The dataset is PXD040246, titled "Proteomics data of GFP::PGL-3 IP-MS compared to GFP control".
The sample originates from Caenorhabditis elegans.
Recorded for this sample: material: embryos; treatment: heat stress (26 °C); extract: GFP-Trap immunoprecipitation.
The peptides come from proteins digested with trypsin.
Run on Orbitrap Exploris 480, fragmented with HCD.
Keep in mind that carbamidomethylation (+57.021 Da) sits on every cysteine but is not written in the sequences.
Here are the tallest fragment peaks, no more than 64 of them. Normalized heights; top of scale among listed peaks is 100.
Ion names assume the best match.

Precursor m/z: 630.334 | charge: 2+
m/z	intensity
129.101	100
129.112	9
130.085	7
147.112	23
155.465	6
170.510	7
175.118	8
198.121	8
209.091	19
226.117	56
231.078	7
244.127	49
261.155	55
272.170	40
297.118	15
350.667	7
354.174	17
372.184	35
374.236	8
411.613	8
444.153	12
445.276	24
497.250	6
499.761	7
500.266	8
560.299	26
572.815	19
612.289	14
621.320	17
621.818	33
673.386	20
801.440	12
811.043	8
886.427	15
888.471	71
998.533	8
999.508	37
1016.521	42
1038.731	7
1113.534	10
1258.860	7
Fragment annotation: y1 +K at 147.112; y2 +N at 261.155; y3 +I at 374.236; y4 +A at 445.276; y5 +D at 560.299; y6 +I at 673.386; y7 +Q at 801.440; y8 +S at 888.471; y9 +Q at 1016.521; y10^2 +K at 572.815; b2 +DK at 244.127; b3 +Q at 372.184; b8 at 886.427; b9 +I at 999.508; b9^2 at 500.266; b10 +N at 1113.534; y1-18 at 129.101; y1-17 at 130.085; y9-18 at 998.533; y9-18^2 at 499.761; b2-18 at 226.117; b3-18 at 354.174; precursor-18^2 at 621.320; precursor-17^2 at 621.818
Suggested sequence: DKQSQIDAINK [0.99]
Elemental formula: C52H90N16O20
Explained intensity: 79%
Bonds covered: 10 of 10
Species: Caenorhabditis elegans
Neutral mass: 1258.653 Da